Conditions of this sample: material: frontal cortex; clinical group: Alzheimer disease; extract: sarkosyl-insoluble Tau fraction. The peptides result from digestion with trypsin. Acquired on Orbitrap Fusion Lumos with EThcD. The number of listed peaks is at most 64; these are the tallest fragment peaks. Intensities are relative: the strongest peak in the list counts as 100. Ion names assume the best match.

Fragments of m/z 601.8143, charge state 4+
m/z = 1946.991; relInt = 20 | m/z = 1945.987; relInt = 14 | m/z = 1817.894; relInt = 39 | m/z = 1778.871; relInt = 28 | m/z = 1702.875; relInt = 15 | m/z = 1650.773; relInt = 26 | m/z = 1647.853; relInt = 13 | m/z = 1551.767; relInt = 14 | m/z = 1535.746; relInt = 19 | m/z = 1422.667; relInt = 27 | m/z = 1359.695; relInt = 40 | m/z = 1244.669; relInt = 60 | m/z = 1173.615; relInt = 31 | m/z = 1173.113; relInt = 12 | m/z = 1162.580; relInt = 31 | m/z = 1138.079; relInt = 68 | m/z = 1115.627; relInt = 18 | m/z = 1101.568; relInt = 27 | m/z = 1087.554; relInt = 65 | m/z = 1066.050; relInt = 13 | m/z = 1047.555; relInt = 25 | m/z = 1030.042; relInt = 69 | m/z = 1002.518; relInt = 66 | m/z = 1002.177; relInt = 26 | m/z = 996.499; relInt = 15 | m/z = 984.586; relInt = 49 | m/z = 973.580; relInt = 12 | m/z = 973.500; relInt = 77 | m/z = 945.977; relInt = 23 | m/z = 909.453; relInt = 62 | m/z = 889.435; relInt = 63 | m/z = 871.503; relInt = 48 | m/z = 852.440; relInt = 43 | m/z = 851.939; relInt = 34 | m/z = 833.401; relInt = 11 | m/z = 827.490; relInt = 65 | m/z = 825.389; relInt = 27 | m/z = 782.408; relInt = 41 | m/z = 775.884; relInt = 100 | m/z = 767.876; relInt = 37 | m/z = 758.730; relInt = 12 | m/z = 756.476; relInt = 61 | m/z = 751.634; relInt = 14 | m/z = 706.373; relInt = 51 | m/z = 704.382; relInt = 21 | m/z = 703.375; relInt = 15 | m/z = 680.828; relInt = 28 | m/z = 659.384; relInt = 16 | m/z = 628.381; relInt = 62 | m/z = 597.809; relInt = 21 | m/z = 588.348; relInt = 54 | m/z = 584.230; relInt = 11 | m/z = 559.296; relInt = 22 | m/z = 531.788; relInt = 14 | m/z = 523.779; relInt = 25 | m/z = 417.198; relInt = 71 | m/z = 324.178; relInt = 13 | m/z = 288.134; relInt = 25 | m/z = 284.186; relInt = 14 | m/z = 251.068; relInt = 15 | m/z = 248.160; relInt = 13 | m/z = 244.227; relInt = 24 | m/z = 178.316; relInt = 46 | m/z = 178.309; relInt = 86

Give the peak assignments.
{"y2": 248.160, "b2": 288.134, "z9^2": 523.779, "y9^2": 531.788, "z5": 588.348, "c5": 628.381, "z6": 703.375, "z6+1": 704.382, "y18^3": 706.373, "c6": 756.476, "z13^2": 767.876, "y13^2": 775.884, "z14^2": 825.389, "y14^2": 833.401, "c14^2": 851.939, "c14^2 13C": 852.440, "c7": 871.503, "z15^2": 889.435, "c15^2": 909.453, "z16^2": 945.977, "c16^2": 973.500, "c8": 984.586, "z17^2": 1002.518, "c17^2": 1030.042, "z9+1": 1047.555, "c18^2": 1087.554, "z19^2": 1101.568, "c9": 1115.627, "c19^2": 1138.079, "z10+1": 1162.580, "c10": 1244.669, "c11": 1359.695, "z12+1": 1422.667, "z13+1": 1535.746, "z14+1": 1650.773, "c14": 1702.875, "z15+1": 1778.871, "c15": 1817.894, "c16": 1945.987, "c16 13C": 1946.991}

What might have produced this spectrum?
WTPIIKDIMEDTIEDKLDTK
Probability: 0.99

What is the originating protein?
Syntaxin-binding protein 1 (STXBP1, P61764), residues 478 to 497.

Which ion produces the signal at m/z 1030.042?
The ion c17^2 gives the peak at m/z 1030.042; it corresponds to the first 17 residues (WTPIIKDIMEDTIEDKL), charge 2+.

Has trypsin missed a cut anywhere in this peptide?
n = 2; after K6 and K16.

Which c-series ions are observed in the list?
c5, c6, c7, c8, c9, c10, c11, c14, c15, c16, c17, c18 and c19.